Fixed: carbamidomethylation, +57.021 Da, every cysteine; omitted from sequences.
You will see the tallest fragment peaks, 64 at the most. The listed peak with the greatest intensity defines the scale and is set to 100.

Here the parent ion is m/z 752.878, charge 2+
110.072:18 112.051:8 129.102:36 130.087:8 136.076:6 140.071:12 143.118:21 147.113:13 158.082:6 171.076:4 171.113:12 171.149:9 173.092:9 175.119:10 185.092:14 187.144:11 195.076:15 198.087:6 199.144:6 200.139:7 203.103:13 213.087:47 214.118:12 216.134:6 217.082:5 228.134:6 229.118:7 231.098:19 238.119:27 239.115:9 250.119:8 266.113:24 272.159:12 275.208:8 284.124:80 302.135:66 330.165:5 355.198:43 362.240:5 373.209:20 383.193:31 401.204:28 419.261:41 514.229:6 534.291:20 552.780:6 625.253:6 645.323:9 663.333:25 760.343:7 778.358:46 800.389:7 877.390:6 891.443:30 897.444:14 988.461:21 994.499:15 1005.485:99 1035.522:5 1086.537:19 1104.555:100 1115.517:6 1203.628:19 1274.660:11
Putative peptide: ETAVVNIDEDGSKK
Probability correct: 99%
Also possible: none
Mods: none
Share of listed intensity explained: 76%
Backbone bonds with an ion: 12 of 13
Ions assigned: 147.113: y1; 275.208: y2; 362.240: y3; 419.261: y4; 534.291: y5; 663.333: y6; 778.358: y7; 891.443: y8; 1005.485: y9; 1104.555: y10; 552.780: y10²⁺; 1203.628: y11; 1274.660: y12; 231.098: b2; 302.135: b3; 401.204: b4; 129.102: y1-H2O; 130.087: y1-NH3; 645.323: y6-H2O; 760.343: y7-H2O; 988.461: y9-NH3; 1086.537: y10-H2O; 213.087: b2-H2O; 284.124: b3-H2O; 383.193: b4-H2O; 203.103: a2; 373.209: a4; 143.118: int. AV-CO; 171.113: int. AV; 171.149: int. VV-CO; 173.092: int. TA; 199.144: int. VV; 200.139: int. NI-CO; 214.118: int. VN; 216.134: int. SK; 228.134: int. NI; 229.118: int. ID; 272.159: int. TAV

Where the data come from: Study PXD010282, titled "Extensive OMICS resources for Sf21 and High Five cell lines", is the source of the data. Species in the dataset: Spodoptera frugiperda and Trichoplusia ni. Experimental condition: strain: Sf21; material: cells; extract: tryptic peptides, high pH reversed-phase prefractionated; method: MaxQuant Andromeda peak list, HCD FTMS. Protease for the digest: trypsin. Fragments with a clear isotope pattern were recalculated as singly charged ions.